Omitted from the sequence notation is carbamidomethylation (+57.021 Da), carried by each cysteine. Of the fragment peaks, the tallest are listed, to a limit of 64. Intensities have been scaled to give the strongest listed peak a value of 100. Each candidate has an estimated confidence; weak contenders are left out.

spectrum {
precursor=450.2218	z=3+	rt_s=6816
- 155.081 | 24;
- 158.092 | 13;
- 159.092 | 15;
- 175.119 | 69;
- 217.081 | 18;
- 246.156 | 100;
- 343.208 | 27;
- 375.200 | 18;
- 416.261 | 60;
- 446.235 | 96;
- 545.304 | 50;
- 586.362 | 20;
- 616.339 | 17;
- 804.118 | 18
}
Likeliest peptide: DEQAFAAAVAEAR, probability 0.99
Modified residues: none; Formula: C57H89N17O21; Calculated mass: 1347.6419 Da; Error: +1.2 ppm; Explained intensity: 70%; Cleavages seen: 6 of 12; Protein: Alginate biosynthesis protein AlgA (pslB, Q9I1N7); Position in protein: 127-139; Protein's organism: Pseudomonas aeruginosa; Order taken from the database: D1-A7
Explained peaks: 158.09 (y1-NH3), 175.12 (y1), 217.08 (a2), 246.16 (y2), 375.20 (y3), 446.24 (y4), 545.30 (y5), 616.34 (y6)

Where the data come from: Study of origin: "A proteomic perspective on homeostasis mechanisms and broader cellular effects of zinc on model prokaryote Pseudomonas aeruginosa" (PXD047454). Organism: Pseudomonas aeruginosa PAO1. Experimental condition: material: cells; medium: M9 minimal medium; time: 16 h (mid-log phase). Protease used: trypsin. Instrument for these spectra: Q Exactive.